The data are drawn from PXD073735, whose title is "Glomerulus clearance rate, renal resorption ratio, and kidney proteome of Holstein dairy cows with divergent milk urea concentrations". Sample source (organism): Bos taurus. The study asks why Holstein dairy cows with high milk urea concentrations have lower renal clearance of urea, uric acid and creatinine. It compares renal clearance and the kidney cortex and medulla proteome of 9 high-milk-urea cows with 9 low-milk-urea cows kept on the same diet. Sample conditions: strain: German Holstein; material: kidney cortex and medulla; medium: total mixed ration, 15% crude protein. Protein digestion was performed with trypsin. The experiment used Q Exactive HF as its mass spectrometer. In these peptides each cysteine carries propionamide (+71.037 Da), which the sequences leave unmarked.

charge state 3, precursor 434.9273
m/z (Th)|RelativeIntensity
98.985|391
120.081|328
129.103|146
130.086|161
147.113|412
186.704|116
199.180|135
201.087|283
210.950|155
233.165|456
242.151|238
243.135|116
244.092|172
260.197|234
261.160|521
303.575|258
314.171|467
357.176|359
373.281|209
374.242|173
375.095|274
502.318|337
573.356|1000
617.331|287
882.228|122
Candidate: FLLQDIAELIK
Conf.: 0.99
Elemental formula: C62H103N13O17
Bonds covered: 8 of 10
Source protein: NAD-dependent protein deacetylase (SIRT3, G5E521)
Neutral mass: 1301.760 Da
Order not shown by the fragments: F1-L2, Q4-D5
Peaks accounted for: 120.081 = imm(F), 129.103 = y1-H2O, 130.086 = y1-NH3, 147.113 = y1, 201.087 = internal AE, 233.165 = a2, 242.151 = internal LQ, 243.135 = internal EL, 244.092 = internal QD, 260.197 = y2, 261.160 = b2, 314.171 = internal IAE, 357.176 = internal LQD, 373.281 = y3, 374.242 = b3, 502.318 = y4, 573.356 = y5, 617.331 = b5